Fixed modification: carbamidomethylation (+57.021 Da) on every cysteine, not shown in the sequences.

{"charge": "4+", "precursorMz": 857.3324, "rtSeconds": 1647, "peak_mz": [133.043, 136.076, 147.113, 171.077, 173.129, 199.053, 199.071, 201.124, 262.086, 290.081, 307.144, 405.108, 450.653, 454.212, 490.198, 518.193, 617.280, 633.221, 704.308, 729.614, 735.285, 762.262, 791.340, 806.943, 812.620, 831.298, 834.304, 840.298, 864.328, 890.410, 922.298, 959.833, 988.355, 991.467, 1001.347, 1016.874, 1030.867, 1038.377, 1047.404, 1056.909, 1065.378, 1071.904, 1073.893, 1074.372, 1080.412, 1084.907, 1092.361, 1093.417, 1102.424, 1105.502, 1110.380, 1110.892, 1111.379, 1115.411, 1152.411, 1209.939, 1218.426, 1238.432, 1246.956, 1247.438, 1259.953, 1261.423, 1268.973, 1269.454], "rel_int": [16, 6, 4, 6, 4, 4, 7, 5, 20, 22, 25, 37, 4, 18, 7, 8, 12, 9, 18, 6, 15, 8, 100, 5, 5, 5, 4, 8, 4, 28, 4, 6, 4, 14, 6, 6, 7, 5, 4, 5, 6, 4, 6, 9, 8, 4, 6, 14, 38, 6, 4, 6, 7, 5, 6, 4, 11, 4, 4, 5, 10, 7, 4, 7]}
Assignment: CEDIDECSTIPGICEGGECTNTVSSYFCK, carrying a potassium ion in place of a proton (+37.956 Da) at an undetermined site
Confidence: strong
Source protein: Fibrillin-1 (FBN1, P35555)
Organism: Homo sapiens
Measured neutral mass: 3425.300 Da
Fragment ions:
* 133.043 = a1
* 136.076 = Imm-Y
* 147.113 = y1
* 173.129 = int(TV-CO)
* 201.124 = int(TV)
* 262.086 = a2
* 290.081 = b2
* 307.144 = y2
* 405.108 = b3
* 454.212 = y3
* 490.198 = a4
* 518.193 = b4
* 617.280 = y4
* 633.221 = b5
* 704.308 = y5
* 762.262 = b6
* 791.340 = y6
* 890.410 = y7
* 922.298 = b7
* 991.467 = y8
* 1016.874 = y17-NH3++
* 1092.361 = b9-H2O
* 1093.417 = y19-H2O++
* 1102.424 = y19++
* 1105.502 = y9
* 1110.380 = b9

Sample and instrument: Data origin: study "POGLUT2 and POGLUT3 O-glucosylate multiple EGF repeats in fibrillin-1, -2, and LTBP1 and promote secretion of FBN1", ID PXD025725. The analysed material came from Homo sapiens. The proteins underwent trypsin digestion. Fragment spectra were generated by HCD and measured on Q Exactive.